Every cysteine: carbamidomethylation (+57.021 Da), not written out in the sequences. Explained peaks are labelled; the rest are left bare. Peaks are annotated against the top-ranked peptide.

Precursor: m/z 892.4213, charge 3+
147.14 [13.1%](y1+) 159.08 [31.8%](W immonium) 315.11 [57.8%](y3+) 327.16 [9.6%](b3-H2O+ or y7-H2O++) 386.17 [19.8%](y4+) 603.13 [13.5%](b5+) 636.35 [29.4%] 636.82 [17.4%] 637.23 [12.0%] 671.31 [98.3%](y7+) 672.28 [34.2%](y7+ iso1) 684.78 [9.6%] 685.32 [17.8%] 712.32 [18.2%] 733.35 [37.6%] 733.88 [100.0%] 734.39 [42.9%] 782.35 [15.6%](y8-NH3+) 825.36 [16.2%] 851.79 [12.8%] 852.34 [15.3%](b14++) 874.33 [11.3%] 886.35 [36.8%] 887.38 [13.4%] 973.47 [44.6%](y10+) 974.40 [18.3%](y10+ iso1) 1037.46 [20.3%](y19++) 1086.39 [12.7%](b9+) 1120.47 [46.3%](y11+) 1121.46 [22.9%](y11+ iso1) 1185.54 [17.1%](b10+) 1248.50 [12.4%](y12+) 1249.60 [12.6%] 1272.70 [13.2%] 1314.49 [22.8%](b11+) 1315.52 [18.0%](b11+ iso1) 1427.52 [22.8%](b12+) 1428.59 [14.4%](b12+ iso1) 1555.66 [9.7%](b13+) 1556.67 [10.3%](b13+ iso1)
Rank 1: WSAEEPKEEVELQM(ox)SSQPSTAPAK (confidence 99%)
Calculated monoisotopic mass: 2674.2432 Da | Error: -0.4 ppm | Share of listed intensity explained: 60% | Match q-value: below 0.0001 | Residues whose order the peaks leave open: W1-E5, P6-E9, S15-Q17, P18-T20, P22-A23

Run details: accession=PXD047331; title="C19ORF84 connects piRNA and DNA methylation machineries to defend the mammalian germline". Sample from Mus musculus. Proteolytic enzyme: trypsin. The measurements used Orbitrap Fusion Lumos as the mass spectrometer and HCD for fragmentation. The fragment scans are low resolution (about ±0.5 m/z).